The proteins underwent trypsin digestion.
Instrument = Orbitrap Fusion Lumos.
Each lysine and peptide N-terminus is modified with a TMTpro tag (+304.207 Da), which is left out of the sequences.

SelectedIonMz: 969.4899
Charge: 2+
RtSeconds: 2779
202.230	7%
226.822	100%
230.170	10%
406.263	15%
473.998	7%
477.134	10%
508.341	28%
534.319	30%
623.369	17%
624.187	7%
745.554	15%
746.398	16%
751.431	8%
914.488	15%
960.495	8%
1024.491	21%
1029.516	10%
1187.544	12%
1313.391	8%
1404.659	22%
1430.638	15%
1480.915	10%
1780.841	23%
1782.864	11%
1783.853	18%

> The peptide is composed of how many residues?
11 residues long.

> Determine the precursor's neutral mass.
1936.965 Da, which is the difference m/z − 1.00728 multiplied by 2.

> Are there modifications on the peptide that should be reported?
No, nothing to report.

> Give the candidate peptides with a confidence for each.
TQPDYDYQDGK
Match confidence: 99%
Could also be: n/a

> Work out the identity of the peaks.
  534.319 b2
  508.341 y2
  1404.659 y9
  1024.491 b6
  623.369 y3
  746.398 b4
  406.263 b1
  914.488 y5
  1430.638 b9
  1187.544 b7
  1029.516 y6
  960.495 precursor-H2O^2
  751.431 y4

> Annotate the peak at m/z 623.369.
m/z 623.369 is y3: the last 3 residues (DGK), charge 1+.

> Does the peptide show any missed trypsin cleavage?
It has none.